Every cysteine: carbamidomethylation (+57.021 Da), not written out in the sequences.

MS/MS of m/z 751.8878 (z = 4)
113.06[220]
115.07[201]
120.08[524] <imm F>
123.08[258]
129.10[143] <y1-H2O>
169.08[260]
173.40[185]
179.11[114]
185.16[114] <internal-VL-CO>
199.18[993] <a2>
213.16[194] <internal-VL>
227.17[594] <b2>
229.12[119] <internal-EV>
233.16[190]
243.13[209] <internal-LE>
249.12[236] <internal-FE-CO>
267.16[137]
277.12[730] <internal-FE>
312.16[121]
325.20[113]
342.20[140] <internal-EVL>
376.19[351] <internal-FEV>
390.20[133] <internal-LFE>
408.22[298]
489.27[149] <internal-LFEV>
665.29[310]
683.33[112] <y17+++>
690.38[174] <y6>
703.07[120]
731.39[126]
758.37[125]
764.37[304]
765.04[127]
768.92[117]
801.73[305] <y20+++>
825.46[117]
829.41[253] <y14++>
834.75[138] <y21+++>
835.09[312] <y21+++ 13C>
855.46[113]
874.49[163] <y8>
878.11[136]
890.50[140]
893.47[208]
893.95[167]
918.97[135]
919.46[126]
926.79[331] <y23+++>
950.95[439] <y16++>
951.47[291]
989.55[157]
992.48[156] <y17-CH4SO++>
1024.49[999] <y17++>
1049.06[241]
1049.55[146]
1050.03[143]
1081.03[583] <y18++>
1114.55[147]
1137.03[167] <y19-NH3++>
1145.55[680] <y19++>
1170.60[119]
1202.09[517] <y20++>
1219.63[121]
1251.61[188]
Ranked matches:
* LLFEVLEIFNETEM(+15.99)KYDAIKEQTGK (90%)
Modifications: oxidation on M14; Molecular formula: C136H214N30O44S; Monoisotopic mass: 3003.5151 Da; Backbone bonds with an ion: 10 of 24; Protein match: Transcription factor PDR1 (PDR1, P12383); Position in protein: 633-657; Organism: Saccharomyces cerevisiae; Residues the ladder does not order: F3-E4, N10-E11, T12-D17, A18-I19, K20-K25

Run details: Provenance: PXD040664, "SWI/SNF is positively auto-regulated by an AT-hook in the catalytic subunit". Taxonomy: Saccharomyces cerevisiae. The protease used was trypsin. Tandem mass spectra were obtained on LTQ Orbitrap Elite by means of HCD fragmentation.